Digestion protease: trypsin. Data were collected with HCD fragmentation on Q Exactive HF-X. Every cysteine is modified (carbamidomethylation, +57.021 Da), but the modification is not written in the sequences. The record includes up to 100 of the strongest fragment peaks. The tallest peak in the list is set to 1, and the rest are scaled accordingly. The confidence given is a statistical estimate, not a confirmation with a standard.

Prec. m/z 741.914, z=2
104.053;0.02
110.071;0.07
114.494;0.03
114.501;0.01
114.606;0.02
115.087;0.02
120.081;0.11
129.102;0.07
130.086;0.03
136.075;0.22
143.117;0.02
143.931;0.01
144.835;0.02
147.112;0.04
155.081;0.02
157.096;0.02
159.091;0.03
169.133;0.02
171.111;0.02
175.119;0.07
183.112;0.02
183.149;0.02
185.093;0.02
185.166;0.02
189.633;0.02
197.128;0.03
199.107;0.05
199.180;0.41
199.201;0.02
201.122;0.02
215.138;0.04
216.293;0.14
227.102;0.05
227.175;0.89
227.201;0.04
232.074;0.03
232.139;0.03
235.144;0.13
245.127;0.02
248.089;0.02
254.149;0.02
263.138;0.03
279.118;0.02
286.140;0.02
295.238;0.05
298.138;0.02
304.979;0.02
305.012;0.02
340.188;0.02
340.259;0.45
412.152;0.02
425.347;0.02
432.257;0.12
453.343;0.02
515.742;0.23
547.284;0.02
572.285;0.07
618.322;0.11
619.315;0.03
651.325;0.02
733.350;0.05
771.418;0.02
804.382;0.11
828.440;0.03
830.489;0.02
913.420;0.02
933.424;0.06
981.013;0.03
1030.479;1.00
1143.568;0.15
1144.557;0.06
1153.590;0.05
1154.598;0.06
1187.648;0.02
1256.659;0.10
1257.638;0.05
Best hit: LIILPEADADSIGR (prob. 0.99)
Mods: none
Elemental formula: C65H111N17O22
Theoretical neutral mass: 1481.8090 Da
Observed mass: 1481.813 Da
Interpreted peaks: 143.12 -> internal IG-28; 171.11 -> internal IG; 175.12 -> y1; 183.11 -> internal SI-18; 199.11 -> internal PE-28; 199.18 -> a2; 201.12 -> internal SI; 227.10 -> internal PE; 227.18 -> b2; 232.14 -> y2; 298.14 -> internal PEA; 340.19 -> internal LPE; 340.26 -> b3; 425.35 -> a4; 432.26 -> y4; 453.34 -> b4; 515.74 -> y10^2; 547.28 -> y5; 572.29 -> y11^2; 618.32 -> y6; 733.35 -> y7; 804.38 -> y8; 933.42 -> y9; 1030.48 -> y10; 1143.57 -> y11; 1256.66 -> y12